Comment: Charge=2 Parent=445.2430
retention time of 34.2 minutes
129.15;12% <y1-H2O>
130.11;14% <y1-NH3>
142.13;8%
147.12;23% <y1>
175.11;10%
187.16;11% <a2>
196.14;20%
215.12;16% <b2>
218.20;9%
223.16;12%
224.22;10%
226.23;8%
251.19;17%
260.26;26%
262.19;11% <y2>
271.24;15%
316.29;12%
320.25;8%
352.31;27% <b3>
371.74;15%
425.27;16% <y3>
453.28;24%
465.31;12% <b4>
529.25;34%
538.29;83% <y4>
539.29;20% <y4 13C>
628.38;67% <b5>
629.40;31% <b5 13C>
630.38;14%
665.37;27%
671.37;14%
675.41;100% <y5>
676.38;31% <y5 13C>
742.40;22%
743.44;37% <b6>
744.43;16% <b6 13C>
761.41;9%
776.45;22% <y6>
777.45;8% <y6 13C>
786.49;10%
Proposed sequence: LTHIYDK
Certainty: almost certain
Chemical formula: C41H64N10O12; Monoisotopic mass: 888.4705 Da; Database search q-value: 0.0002; Measured neutral mass: 888.471 Da; Order not fixed by the main ion series: none

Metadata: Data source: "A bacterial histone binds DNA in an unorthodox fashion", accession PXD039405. Conditions of this sample: organism: Bdellovibrio bacteriovorus; material: cells; extract: sucrose gradient top fraction (soluble cytosolic proteins); method: LTQ Orbitrap Velos, CID, 120 min stepped gradient. Protein digestion was performed with trypsin. Fragmentation type: CID. MS2 resolution: low (0.5 m/z tolerance).